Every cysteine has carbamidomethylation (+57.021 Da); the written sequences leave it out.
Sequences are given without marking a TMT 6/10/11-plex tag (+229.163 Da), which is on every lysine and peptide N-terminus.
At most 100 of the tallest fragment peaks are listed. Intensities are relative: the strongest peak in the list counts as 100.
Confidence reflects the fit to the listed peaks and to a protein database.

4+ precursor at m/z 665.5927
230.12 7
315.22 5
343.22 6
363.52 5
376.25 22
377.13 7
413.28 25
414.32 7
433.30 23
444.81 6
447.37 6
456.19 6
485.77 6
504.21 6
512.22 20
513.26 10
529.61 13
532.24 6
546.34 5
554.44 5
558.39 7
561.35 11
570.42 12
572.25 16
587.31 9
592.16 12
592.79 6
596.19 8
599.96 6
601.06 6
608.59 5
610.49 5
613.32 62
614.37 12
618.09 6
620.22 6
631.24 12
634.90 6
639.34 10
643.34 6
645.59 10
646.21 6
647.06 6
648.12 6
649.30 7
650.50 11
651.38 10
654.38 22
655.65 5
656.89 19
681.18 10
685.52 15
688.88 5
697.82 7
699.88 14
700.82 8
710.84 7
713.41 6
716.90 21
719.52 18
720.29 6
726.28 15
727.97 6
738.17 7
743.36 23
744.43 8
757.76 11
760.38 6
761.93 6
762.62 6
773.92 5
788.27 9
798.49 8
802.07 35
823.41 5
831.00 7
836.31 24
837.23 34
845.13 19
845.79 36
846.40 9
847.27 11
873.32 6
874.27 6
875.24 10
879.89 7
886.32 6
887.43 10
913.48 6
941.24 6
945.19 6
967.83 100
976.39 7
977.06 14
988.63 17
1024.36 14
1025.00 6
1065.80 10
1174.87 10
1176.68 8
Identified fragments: 413.28 is y3 +THR | 512.22 is y4 +V | 613.32 is y5 +T | 726.28 is y6 +I | 631.24 is y11++ | 757.76 is y13++ +DH | 887.43 is y15++ +FL | 592.16 is y15+++ | 572.25 is b4 | 643.34 is b5 +A | 886.32 is b7 +QD | 802.07 is b13++ | 845.79 is b14++ +S | 967.83 is b16++ +PF | 1174.87 is b20++ | 719.52 is b12-H2O++ | 836.31 is b14-H2O++ | 743.36 is a6 | 699.88 is y12++ or b11++ | 414.32 is y3 isotope | 614.37 is y5 isotope
Peptide: AEAAAQDFLDHGFSPFITVTHR - very high, 99%
Mods: only the fixed ones | Error: +0.9 ppm | Explained intensity: 40% | Source protein: tRNA (adenine(58)-N(1))-methyltransferase (PAPYR_13462, A0ABQ8U6I9) | Residues: 138-159 | Species: Paratrimastix pyriformis | Precursor neutral mass: 2658.342 Da | Order not shown by the fragments: A1-A4, Q6-D7, F8-L9, D10-H11, G12-F13, P15-F16, H21-R22

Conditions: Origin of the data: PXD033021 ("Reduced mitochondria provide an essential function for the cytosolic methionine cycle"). The origin of the sample is Paratrimastix pyriformis. The sample: material: cells; tmt channels: differential centrifugation subcellular fractions (LOPIT). Digestion of the proteins employed trypsin. How were the spectra acquired? On Orbitrap Fusion, using CID. Fragment tolerance: 0.5 m/z.